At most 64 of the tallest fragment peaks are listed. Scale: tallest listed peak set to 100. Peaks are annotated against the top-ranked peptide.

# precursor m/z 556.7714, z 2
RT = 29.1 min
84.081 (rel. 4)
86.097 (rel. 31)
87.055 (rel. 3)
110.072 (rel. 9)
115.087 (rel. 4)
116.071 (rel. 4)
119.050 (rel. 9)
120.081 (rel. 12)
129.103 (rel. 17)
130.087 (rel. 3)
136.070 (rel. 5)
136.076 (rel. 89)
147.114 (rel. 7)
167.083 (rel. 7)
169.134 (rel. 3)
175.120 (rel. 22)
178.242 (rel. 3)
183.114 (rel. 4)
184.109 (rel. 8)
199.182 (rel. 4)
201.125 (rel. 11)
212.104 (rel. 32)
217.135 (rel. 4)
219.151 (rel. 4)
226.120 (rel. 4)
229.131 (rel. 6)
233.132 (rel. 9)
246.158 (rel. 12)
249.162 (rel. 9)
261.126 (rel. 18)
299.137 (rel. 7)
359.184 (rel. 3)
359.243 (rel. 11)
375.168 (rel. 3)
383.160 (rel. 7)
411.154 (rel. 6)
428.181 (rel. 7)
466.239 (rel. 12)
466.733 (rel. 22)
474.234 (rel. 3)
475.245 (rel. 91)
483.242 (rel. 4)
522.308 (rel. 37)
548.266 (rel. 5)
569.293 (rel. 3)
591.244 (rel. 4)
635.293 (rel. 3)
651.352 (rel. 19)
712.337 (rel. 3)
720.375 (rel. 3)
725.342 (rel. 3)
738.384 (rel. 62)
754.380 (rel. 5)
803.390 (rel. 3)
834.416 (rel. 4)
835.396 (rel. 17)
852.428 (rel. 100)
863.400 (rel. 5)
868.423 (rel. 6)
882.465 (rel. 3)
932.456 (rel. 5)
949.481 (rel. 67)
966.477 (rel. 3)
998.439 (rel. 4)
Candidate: not identified
Precursor neutral mass: 1111.528 Da

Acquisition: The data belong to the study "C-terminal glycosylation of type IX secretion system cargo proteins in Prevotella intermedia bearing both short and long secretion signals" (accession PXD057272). Sampled organism(s): Prevotella intermedia ATCC 25611 = DSM 20706. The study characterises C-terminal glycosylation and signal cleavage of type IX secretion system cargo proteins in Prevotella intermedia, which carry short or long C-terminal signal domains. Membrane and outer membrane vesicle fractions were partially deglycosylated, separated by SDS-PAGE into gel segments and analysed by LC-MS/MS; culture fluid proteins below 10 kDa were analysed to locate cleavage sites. Experimental condition: strain: ATCC 25611; medium: brain-heart infusion and tryptic soy broth with hemin, vitamin K and cysteine; time: 24 h growth. Enzyme: trypsin. For these measurements the instrument was Orbitrap Fusion Lumos.